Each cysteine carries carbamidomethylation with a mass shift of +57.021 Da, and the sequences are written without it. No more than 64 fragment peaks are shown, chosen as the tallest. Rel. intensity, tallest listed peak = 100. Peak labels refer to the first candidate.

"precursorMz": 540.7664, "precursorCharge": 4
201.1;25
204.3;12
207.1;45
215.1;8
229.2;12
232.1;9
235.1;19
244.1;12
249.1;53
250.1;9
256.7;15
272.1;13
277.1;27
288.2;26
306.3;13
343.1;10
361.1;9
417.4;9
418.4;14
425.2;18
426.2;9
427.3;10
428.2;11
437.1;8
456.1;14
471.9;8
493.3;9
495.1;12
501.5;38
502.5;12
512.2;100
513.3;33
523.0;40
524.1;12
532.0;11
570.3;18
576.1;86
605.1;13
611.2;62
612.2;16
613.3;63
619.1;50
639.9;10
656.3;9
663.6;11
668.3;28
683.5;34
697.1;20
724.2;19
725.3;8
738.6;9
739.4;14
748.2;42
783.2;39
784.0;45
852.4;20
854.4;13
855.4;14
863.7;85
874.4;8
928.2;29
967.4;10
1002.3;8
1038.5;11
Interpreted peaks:
288.2,y2 +LR
425.2,y3 +H
512.2,y4 +S
256.7,y4(2+)
611.2,y5 +V
724.2,y6 +L
852.4,y7 +Q
967.4,y8 +D
1038.5,y9 +A
683.5,y11(2+) +EK[Butyryl]
748.2,y12(2+) +E
783.2,y13(2+) +A
863.7,y14(2+) +C
576.1,y14(3+)
697.1,y17(3+) +SFE
495.1,y4-17
619.1,y10(2+) or y15(3+)
513.3,y4 iso1
612.2,y5 iso1
725.3,y6 iso1
Rank 1: ASFECAEEK[Butyryl]ADQLVSHLR
Probability: 0.85
Other contenders: none
Mods: butyrylation on K9; Calculated mass: 2159.0317 Da; Matched intensity: 48%; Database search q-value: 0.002; Organism: Bacillus subtilis

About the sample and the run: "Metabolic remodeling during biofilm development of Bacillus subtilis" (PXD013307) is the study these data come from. The material is from Bacillus subtilis subsp. subtilis NCIB 3610 = ATCC 6051 = DSM 10. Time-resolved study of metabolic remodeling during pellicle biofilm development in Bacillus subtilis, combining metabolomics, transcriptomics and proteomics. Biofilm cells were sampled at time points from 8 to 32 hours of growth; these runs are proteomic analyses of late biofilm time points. The protease here was trypsin. Frag. method: HCD. Fragment tolerance: 0.5 m/z.